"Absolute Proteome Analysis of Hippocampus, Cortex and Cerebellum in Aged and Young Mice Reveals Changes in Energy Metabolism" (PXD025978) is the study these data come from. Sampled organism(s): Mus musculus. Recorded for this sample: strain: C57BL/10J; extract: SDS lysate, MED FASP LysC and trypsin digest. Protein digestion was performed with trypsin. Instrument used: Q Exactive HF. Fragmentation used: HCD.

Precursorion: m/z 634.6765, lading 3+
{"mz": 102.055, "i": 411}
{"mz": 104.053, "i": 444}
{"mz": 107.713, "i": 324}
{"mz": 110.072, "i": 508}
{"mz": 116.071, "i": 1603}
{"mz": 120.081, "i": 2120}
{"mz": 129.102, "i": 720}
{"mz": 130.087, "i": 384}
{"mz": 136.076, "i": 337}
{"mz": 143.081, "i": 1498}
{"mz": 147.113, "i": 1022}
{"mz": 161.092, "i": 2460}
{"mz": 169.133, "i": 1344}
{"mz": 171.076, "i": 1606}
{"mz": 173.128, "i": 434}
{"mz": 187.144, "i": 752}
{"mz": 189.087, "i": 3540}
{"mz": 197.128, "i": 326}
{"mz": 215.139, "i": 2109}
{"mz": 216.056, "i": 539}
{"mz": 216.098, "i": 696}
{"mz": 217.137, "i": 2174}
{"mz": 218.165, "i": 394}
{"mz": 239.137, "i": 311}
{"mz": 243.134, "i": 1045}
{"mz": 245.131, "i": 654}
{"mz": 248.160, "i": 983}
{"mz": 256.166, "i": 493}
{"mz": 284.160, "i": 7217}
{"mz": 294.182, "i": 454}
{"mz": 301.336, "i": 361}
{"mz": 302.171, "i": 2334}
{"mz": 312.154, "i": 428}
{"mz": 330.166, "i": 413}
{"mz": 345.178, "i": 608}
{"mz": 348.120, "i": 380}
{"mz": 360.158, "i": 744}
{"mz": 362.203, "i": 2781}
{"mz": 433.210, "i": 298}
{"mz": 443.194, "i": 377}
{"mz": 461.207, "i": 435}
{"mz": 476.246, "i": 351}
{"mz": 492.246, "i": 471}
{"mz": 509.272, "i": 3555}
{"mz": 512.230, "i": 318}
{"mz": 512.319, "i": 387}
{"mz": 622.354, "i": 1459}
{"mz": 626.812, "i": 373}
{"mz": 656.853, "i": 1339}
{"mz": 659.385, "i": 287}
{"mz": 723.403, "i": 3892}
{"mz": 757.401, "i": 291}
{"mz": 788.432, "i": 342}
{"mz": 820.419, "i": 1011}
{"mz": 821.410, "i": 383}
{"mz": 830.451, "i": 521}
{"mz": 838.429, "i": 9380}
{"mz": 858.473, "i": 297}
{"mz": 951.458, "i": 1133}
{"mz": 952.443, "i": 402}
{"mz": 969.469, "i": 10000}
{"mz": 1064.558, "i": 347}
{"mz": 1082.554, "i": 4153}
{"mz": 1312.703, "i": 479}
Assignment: IEFSLPDLEGRTHIFK 85%
Chemical formula: C88H136N22O25; Error: +1.6 ppm; Intensity explained: 16%; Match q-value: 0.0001; From protein: 26S proteasome regulatory subunit 7 (Psmc2, P46471); Residues: 341-356
Fragment matches:
102.06  immonium E
110.07  immonium H
120.08  immonium F
129.10  y1-18
130.09  y1-17
147.11  y1
215.14  a2
243.13  b2
294.18  y2
362.20  a3
656.85  y11^2
830.45  y14^2
1312.70  y11